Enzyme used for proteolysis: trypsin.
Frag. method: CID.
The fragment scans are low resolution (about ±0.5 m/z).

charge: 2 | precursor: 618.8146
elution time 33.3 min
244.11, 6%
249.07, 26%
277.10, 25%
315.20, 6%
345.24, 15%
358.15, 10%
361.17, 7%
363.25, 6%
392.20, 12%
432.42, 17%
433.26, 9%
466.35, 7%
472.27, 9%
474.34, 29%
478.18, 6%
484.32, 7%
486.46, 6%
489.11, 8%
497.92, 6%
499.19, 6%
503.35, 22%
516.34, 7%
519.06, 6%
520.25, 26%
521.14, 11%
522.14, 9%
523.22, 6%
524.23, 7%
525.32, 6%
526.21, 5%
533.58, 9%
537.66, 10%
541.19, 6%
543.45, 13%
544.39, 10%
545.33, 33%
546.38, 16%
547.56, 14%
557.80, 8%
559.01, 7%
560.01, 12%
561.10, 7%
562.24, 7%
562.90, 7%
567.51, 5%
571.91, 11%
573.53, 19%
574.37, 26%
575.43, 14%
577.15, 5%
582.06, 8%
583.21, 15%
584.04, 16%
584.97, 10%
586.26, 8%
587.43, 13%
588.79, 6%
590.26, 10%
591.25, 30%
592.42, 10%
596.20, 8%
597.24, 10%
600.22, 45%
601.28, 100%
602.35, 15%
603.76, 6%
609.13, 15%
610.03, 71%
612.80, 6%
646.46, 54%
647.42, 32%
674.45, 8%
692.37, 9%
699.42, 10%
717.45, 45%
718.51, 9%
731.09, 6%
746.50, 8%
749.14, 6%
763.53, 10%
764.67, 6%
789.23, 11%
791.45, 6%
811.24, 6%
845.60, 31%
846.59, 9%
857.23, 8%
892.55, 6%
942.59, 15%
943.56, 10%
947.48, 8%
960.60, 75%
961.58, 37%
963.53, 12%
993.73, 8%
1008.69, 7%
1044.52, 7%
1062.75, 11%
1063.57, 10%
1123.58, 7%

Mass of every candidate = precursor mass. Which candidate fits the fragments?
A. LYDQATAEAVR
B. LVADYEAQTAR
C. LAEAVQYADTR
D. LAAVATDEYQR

A, sequence LYDQATAEAVR. b and y ions with a match: 18 for A, 4 for B, 7 for C and 5 for D.

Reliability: very high, 99%
Annotation: 249.07: a2, 277.10: b2, 345.24: y3, 392.20: b3, 474.34: y4, 503.35: b4-17, 520.25: b4, 521.14: b4 iso1, 545.33: y5, 546.38: y5 iso1, 574.37: b5-17, 591.25: b5, 592.42: b5 iso1, 610.03: precursor-18^2+, 646.46: y6, 674.45: b6-18, 692.37: b6, 699.42: y7-18, 717.45: y7, 718.51: y7 iso1, 746.50: b7-17, 763.53: b7, 764.67: b7 iso1, 845.60: y8, 846.59: y8 iso1, 892.55: b8, 960.60: y9, 961.58: y9 iso1, 963.53: b9, 1044.52: b10-18, 1062.75: b10, 1123.58: y10